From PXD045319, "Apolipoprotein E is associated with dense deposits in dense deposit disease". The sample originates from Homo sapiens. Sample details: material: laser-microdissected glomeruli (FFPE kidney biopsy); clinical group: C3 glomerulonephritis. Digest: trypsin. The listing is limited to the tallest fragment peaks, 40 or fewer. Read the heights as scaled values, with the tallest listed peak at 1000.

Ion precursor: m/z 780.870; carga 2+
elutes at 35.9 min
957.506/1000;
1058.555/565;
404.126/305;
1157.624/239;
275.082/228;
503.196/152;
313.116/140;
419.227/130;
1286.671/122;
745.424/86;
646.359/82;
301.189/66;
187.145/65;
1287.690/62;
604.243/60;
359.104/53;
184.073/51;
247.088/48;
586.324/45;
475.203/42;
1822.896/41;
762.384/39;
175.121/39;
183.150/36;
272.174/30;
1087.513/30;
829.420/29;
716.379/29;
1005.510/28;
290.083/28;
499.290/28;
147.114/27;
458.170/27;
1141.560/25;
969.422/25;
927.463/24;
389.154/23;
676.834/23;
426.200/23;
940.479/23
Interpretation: [+57.0215]-GC[+57.0215]EVTPDVNISGQK (90%)
Elemental formula: C63H105N19O25S | Calculated mass: 1559.7250 Da | Explained intensity: 77% | Backbone bonds with an ion: 8 of 13 | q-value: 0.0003 | From protein: Fermitin family homolog 2 (FERMT2, Q96AC1) | Measured neutral mass: 1559.725 Da
Fragment matches: y1+ +K at 147.11; y4+ +SGQ at 419.23; y6+ +NI at 646.36; y7+ +V at 745.42; y9+ +PD at 957.51; y10+ +T at 1058.56; y11+ +V at 1157.62; y12+ +E at 1286.67; b2+ +[+57.0215]-GC[+57.0215] at 275.08; b3+ +E at 404.13; b4+ +V at 503.20; b5+ +T at 604.24; y9-NH3+ at 940.48; a2+ at 247.09; a4+ at 475.20; int. C[+57.0215]E at 290.08; int. C[+57.0215]EV at 389.15; int. PDVN at 426.20